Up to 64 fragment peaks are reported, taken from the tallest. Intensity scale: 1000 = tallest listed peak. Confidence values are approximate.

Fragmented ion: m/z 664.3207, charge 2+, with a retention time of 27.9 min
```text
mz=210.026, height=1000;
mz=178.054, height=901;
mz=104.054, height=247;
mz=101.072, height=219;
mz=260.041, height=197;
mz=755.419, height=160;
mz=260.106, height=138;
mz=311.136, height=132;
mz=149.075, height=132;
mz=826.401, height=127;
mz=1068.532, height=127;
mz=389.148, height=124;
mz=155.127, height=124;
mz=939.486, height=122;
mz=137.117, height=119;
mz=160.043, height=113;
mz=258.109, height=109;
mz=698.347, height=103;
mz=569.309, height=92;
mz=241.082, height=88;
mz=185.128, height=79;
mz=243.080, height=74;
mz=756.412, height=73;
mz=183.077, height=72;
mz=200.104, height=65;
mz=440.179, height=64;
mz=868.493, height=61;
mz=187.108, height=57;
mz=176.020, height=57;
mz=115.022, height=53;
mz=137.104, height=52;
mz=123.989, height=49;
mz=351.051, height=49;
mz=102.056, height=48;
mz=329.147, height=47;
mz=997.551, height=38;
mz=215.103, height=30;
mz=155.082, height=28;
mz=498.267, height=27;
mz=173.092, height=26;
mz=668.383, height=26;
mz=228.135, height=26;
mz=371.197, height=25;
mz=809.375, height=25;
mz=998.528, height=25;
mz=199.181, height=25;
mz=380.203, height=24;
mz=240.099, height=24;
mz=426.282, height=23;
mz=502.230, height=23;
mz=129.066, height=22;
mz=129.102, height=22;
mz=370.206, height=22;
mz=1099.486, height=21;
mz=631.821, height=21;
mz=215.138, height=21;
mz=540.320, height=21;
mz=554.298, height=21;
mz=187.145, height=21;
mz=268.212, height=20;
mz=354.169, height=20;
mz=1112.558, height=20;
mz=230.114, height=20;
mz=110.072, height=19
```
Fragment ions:
ion	m/z
y1	185.128
y3	370.206
y4	498.267
y5	569.309
y6	698.347
y7	826.401
y8	939.486
y9	1068.532
b2	260.106
b3	389.148
b4	502.230
y7-NH3	809.375
b2-NH3	243.080
internal QEA-H2O	311.136
internal QEA	329.147
Q immonium	101.072
E immonium	102.056
M immonium	104.054
Best candidate: MQELQEAQNAR[Label:13C(6)15N(4)]
Certainty: very strong
PTMs: a heavy SILAC label on R11
Precursor error: +3.2 ppm
Bonds covered: 8 of 10
Observed mass: 1326.627 Da

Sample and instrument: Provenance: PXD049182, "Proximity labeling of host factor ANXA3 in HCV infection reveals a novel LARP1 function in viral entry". Sample details: organism: Homo sapiens; hepatitis C virus; strain: Huh7.5; material: cell lysate streptavidin pull-down; extract: biotinylated proteins, streptavidin enrichment, in-gel trypsin digest. The peptides come from proteins digested with trypsin. MS2 spectra: HCD, acquired on Q Exactive.